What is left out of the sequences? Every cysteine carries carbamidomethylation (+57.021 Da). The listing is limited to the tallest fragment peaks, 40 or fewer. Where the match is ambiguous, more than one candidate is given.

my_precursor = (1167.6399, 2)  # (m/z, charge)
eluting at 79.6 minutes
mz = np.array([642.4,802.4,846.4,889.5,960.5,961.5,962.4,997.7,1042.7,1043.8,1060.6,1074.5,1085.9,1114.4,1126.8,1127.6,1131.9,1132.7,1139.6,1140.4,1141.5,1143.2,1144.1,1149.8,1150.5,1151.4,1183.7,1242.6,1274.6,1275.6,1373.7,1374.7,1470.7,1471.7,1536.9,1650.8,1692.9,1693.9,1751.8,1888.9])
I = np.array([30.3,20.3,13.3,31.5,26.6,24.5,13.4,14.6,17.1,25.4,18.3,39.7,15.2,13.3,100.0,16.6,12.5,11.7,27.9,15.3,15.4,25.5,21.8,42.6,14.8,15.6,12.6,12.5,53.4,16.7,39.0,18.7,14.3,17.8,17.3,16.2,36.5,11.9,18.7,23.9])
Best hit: ILLGSVTNYVLSNASCPVTVVK [98%]
Modifications: only the fixed ones | Molecular formula: C104H176N26O32S | Mass error: -0.5 ppm | Intensity explained: 50% | Bonds covered: 11 of 21 | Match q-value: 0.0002
Annotated peaks:
1274.6 y(12)
1074.5 y(10)
1373.7 y(13)
1692.9 b(16)
889.5 y(8)
642.4 y(6)
960.5 y(9)
961.5 b(9)
1888.9 b(18)
802.4 y(7)
1751.8 y(16)
1060.6 b(10)
1536.9 y(14)
1042.7 b(10)-18
1275.6 y(12) iso1
1650.8 y(15)
962.4 b(9) iso1
1242.6 b(12)-18
1693.9 b(16) iso1

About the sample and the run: Protein digestion was performed with trypsin. Fragmentation: CID. Low-resolution MS/MS; allow 0.5 m/z on fragment masses.